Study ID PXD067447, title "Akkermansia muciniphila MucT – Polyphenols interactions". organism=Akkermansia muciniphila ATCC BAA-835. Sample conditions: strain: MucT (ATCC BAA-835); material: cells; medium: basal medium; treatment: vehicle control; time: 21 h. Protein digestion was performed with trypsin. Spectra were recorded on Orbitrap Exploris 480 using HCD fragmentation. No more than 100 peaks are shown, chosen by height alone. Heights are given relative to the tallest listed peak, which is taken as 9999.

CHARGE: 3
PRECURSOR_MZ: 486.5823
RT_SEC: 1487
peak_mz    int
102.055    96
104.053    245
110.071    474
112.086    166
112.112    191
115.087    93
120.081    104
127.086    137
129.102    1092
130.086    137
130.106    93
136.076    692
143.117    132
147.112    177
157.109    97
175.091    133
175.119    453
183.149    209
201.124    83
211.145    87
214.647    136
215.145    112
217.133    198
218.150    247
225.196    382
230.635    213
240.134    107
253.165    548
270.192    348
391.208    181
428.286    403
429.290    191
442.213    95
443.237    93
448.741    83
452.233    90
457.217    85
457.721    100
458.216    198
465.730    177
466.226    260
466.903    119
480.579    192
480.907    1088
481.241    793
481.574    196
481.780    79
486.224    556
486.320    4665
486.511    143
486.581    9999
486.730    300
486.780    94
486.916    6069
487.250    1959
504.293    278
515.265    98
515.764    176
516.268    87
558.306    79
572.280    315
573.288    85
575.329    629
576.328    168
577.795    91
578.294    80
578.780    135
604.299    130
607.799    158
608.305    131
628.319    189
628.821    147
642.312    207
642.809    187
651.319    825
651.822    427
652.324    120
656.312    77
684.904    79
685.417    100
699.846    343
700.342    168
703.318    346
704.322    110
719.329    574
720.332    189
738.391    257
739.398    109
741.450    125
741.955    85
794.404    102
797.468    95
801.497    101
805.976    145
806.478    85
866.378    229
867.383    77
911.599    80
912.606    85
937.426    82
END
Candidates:
#1 RSFLAYMERER (secure, 99%)
PTMs: none
Mass error: +0.4 ppm
Intensity explained: 63%
Bonds covered: 9 of 10
Source protein: Enterotoxin (Amuc_0216, B2UMB0)
Location: 401-411
Taxon: Akkermansia muciniphila
Order not shown by the fragments: M7-E8
Peak identities:
mz,ion
102.055,imm E
104.053,imm M
112.086,imm R-NH3
120.081,imm F
136.076,imm Y
157.109,y1-H2O+
175.119,y1+
230.635,y3++
391.208,b3+
442.213,y6++
443.237,y3-NH3+
480.579,p-H2O+++
480.907,p-NH3+++
481.241,p-NH3+++ 13C
481.574,p-NH3+++ 13C2
486.581,p+++
486.916,p+++ 13C
487.250,p+++ 13C2
504.293,b4+
558.306,b5-NH3+
572.280,y4-NH3+
573.288,y4-NH3+ 13C
575.329,b5+
576.328,b5+ 13C
577.795,b9++
578.294,b9++ 13C
607.799,y9++
608.305,y9++ 13C
642.312,b10++
642.809,b10++ 13C
651.319,y10++
651.822,y10++ 13C
652.324,y10++ 13C2
703.318,y5-NH3+
704.322,y5-NH3+ 13C
738.391,b6+
739.398,b6+ 13C
866.378,y6-NH3+
867.383,y6-NH3+ 13C
937.426,y7-NH3+